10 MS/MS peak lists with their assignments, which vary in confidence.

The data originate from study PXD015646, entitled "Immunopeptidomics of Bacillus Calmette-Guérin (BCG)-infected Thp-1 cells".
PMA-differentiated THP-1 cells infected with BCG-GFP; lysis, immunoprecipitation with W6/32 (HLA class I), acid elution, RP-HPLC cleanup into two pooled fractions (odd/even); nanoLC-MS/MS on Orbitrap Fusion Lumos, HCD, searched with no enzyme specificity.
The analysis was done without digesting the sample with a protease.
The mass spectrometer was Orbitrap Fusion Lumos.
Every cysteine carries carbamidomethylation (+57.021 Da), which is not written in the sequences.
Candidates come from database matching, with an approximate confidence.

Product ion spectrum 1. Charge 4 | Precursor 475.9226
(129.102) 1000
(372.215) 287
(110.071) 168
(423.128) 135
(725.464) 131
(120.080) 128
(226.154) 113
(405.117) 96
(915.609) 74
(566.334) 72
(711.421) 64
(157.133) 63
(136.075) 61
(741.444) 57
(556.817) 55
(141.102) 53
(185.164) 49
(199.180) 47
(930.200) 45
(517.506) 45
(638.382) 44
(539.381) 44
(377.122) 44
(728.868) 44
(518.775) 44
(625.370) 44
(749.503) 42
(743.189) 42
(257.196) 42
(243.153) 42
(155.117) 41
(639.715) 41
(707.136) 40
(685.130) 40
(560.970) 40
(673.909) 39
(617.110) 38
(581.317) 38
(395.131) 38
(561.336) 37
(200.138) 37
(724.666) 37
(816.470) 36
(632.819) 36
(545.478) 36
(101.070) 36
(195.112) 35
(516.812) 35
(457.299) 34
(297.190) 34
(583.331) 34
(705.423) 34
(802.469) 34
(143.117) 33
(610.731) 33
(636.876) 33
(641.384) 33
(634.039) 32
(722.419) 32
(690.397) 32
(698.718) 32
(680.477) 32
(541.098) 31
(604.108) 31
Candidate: unidentified

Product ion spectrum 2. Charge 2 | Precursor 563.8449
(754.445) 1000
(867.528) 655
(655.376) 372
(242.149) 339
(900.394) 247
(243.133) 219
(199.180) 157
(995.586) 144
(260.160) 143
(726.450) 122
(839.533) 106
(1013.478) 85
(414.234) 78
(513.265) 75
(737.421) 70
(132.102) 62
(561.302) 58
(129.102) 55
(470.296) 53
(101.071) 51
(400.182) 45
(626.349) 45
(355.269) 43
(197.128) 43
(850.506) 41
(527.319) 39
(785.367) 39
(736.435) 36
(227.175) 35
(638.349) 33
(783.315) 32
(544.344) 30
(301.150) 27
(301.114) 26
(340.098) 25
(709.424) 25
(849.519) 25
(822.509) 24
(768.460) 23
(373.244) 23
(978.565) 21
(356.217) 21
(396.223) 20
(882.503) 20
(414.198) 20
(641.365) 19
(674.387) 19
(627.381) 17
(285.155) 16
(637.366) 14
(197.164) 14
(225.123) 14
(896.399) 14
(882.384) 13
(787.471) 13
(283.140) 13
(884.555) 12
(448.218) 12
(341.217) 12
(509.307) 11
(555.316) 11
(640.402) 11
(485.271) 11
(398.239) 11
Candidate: KLIDGQVIQL (0.99)
Assigned peaks:
132.10 → y1
260.16 → y2
373.24 → y3
355.27 → b3
470.30 → b4
527.32 → b5
655.38 → b6
754.45 → b7
867.53 → b8
995.59 → b9
242.15 → y2-H2O
243.13 → y2-NH3
356.22 → y3-NH3
509.31 → b5-H2O
637.37 → b6-H2O
638.35 → b6-NH3
736.44 → b7-H2O
737.42 → b7-NH3
849.52 → b8-H2O
850.51 → b8-NH3
978.57 → b9-NH3
627.38 → a6
726.45 → a7
839.53 → a8
199.18 → int LI-CO
227.18 → int LI
285.16 → int GQV
301.11 → int DGQ
341.22 → int QVI
398.24 → int GQVI
400.18 → int DGQV
414.20 → int IDGQ
101.07 → imm. Q

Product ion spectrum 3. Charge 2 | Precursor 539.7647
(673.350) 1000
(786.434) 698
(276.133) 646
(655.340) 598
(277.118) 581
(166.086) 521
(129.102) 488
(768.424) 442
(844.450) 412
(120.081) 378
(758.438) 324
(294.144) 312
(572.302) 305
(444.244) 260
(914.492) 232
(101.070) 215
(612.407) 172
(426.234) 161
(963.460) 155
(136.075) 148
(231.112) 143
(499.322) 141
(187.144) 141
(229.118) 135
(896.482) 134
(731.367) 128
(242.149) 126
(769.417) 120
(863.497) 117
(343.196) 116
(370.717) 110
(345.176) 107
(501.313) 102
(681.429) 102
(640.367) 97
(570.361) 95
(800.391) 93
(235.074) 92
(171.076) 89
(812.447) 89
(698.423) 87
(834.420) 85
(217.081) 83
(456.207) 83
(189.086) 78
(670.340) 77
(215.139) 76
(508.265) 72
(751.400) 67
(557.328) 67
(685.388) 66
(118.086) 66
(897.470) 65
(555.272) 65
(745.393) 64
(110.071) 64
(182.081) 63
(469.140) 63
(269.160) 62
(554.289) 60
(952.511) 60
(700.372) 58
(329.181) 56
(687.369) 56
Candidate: unidentified

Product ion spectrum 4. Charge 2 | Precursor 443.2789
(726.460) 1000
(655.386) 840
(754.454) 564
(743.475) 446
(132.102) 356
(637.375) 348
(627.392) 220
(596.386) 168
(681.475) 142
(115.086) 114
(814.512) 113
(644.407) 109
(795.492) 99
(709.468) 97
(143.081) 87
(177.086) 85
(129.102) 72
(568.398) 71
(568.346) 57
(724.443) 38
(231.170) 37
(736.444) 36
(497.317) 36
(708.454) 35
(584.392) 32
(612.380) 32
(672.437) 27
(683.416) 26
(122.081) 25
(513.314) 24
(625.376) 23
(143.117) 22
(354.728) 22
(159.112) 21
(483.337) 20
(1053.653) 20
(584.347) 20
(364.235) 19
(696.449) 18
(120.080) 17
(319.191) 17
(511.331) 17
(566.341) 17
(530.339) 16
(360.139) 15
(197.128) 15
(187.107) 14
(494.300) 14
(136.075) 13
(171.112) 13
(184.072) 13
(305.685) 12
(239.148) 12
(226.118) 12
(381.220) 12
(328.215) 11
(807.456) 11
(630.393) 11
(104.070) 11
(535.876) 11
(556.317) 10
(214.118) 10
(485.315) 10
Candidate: AAVRIGSVL (0.98)
Assigned peaks:
132.10 → y1
231.17 → y2
644.41 → y6
743.48 → y7
814.51 → y8
143.08 → b2
511.33 → b5
655.39 → b7
754.45 → b8
381.22 → b4-NH3
637.38 → b7-H2O
319.19 → b7-H2O^2
736.44 → b8-H2O
115.09 → a2
483.34 → a5
627.39 → a7
726.46 → a8
143.12 → int AV-CO
159.11 → int SV-CO
171.11 → int AV
187.11 → int SV

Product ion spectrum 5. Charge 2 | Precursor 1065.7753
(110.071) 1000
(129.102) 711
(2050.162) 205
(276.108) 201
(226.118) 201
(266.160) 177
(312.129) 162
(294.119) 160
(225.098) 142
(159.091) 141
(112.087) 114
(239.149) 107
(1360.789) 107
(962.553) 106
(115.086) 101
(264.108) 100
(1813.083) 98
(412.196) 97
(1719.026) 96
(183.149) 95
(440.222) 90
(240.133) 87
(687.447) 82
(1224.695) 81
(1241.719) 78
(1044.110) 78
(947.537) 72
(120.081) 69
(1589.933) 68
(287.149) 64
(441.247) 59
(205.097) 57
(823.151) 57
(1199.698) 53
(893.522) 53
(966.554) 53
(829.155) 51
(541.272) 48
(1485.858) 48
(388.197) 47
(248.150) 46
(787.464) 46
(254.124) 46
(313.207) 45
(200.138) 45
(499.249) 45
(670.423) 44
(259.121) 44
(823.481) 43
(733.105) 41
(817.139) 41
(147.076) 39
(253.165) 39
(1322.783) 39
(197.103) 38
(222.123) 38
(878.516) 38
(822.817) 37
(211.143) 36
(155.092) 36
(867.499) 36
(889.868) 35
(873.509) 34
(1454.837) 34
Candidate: no confident match

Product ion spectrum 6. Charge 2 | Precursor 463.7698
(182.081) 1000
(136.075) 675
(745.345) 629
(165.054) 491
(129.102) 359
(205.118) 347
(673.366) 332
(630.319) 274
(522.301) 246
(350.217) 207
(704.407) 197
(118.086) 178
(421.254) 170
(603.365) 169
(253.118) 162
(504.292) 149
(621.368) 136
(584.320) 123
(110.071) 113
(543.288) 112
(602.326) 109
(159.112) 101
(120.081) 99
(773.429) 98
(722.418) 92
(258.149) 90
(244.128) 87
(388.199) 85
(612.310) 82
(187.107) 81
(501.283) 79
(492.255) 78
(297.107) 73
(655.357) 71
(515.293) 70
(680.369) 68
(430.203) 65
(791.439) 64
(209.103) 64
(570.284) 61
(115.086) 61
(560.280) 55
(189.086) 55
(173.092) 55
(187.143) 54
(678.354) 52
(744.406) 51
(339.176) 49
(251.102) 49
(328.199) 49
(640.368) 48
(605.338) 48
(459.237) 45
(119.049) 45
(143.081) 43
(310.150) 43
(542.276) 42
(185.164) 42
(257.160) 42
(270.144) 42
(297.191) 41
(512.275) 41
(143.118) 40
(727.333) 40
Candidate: VIHATVTSV (0.98)
Assigned peaks:
118.09 → y1
205.12 → y2
350.22 → b3
421.25 → b4
522.30 → b5
621.37 → b6
722.42 → b7
187.11 → y2-H2O
504.29 → b5-H2O
603.37 → b6-H2O
704.41 → b7-H2O
791.44 → b8-H2O
185.16 → a2
310.15 → int HAT
110.07 → imm. H

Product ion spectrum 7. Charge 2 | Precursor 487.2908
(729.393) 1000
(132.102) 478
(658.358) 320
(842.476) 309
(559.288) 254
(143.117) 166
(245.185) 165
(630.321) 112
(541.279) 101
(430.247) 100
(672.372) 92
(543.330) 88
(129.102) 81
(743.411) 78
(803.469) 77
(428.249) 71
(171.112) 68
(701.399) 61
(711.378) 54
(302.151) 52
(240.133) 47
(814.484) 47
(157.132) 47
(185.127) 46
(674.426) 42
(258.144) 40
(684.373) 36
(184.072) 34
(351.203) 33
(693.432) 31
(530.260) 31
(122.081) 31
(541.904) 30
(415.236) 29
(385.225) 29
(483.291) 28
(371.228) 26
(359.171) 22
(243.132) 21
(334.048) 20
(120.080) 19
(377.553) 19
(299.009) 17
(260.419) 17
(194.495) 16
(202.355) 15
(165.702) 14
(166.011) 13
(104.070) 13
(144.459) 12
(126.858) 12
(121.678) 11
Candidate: unidentified

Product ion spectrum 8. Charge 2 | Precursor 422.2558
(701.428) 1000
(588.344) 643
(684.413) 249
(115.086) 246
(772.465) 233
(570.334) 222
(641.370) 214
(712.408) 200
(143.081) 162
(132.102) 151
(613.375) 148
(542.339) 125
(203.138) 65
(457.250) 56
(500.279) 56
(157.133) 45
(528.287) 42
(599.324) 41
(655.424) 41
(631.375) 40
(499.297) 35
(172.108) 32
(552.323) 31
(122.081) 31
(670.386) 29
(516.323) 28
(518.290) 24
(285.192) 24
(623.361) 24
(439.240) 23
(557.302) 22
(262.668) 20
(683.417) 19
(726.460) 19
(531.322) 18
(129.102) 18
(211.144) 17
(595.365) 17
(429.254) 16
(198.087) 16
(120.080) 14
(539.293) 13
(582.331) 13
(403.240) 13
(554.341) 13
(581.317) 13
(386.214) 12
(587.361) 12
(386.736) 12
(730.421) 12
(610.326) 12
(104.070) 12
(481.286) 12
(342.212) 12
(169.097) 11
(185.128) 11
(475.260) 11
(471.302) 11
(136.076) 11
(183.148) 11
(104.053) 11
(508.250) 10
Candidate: AALSRAAAL (0.95)
Assigned peaks:
132.10 → y1
203.14 → y2
588.34 → y6
701.43 → y7
772.47 → y8
386.74 → y8^2
143.08 → b2
499.30 → b5
570.33 → b6
641.37 → b7
712.41 → b8
185.13 → y2-H2O
683.42 → y7-H2O
342.21 → y7-H2O^2
481.29 → b5-H2O
552.32 → b6-H2O
623.36 → b7-H2O
115.09 → a2
471.30 → a5
542.34 → a6
613.38 → a7
684.41 → a8
386.21 → int SRAA

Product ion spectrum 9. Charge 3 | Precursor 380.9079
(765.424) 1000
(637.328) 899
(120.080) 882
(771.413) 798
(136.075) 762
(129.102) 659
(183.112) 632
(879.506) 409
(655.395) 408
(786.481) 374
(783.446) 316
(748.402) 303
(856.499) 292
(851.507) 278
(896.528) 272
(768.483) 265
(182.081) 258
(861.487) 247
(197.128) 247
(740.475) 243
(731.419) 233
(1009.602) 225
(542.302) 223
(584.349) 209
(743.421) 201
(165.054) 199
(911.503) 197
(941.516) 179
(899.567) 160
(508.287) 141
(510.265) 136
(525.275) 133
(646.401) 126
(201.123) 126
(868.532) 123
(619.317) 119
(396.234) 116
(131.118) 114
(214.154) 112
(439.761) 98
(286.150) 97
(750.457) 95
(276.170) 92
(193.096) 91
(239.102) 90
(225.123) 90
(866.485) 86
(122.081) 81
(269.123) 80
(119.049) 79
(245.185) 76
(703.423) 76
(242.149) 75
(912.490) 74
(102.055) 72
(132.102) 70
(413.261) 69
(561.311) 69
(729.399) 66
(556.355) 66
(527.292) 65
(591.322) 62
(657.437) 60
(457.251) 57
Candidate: IQIERQKIL (0.90)
Assigned peaks:
132.10 → y1
245.19 → y2
657.44 → y5
786.48 → y6
899.57 → y7
242.15 → b2
896.53 → b7
1009.60 → b8
225.12 → b2-NH3
879.51 → b7-NH3
439.76 → b7-H2O^2
214.15 → a2
868.53 → a7
102.06 → imm. E

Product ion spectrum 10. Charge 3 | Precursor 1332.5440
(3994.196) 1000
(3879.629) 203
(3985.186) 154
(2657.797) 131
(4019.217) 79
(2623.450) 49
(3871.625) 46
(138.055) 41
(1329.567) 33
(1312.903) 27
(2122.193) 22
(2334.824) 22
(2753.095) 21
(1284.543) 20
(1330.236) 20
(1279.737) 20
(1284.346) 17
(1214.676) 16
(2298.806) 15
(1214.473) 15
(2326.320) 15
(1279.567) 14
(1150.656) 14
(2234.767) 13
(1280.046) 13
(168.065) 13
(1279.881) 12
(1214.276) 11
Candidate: unidentified